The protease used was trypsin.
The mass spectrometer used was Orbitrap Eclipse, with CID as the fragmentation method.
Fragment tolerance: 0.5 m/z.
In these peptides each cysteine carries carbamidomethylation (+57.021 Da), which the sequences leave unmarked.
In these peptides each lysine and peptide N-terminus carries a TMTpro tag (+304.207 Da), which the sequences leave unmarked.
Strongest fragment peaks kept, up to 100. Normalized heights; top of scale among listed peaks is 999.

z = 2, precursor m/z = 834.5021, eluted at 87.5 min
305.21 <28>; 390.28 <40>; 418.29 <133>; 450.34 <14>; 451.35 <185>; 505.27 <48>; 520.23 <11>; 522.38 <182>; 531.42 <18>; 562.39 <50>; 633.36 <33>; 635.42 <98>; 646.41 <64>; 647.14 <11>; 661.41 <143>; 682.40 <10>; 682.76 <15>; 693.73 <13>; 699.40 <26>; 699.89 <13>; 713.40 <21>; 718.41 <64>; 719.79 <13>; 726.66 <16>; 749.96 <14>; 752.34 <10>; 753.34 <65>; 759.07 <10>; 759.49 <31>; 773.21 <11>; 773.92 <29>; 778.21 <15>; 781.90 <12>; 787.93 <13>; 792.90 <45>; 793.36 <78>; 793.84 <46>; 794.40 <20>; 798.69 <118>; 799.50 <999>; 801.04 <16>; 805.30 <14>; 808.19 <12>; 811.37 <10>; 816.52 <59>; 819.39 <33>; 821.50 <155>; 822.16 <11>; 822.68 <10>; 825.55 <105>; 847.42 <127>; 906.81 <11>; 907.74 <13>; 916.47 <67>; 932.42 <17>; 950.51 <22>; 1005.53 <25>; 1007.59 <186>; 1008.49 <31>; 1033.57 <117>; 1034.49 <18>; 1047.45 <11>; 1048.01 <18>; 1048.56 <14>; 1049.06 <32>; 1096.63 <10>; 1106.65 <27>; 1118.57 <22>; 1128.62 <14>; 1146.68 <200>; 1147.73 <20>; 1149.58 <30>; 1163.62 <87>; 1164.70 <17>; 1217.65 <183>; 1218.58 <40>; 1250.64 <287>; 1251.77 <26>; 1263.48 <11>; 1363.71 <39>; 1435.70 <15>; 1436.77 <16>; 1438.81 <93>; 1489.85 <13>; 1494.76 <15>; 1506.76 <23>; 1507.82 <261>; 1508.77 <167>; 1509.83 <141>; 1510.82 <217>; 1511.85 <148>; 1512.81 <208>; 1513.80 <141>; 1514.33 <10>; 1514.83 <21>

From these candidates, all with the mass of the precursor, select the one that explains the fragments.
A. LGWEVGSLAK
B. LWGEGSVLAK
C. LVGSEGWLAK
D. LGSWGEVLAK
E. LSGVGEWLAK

It is E, LSGVGEWLAK. b and y ions matched in the spectrum: 11 for A, 12 for B, 12 for C, 11 for D and 18 for E.

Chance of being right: 99%
Identified fragments:
mz,ion
390.28,a1
418.29,b1
451.35,y1
522.38,y2
562.39,b3
633.36,a4
635.42,y3
661.41,b4
718.41,b5
819.39,a6
821.50,y4
825.55,prec-H2O++
847.42,b6
950.51,y5
1005.53,a7
1007.59,y6
1008.49,y6 isotope
1033.57,b7
1034.49,b7 isotope
1106.65,y7
1118.57,a8
1146.68,b8
1147.73,b8 isotope
1163.62,y8
1164.70,y8 isotope
1217.65,b9
1218.58,b9 isotope
1250.64,y9
1251.77,y9 isotope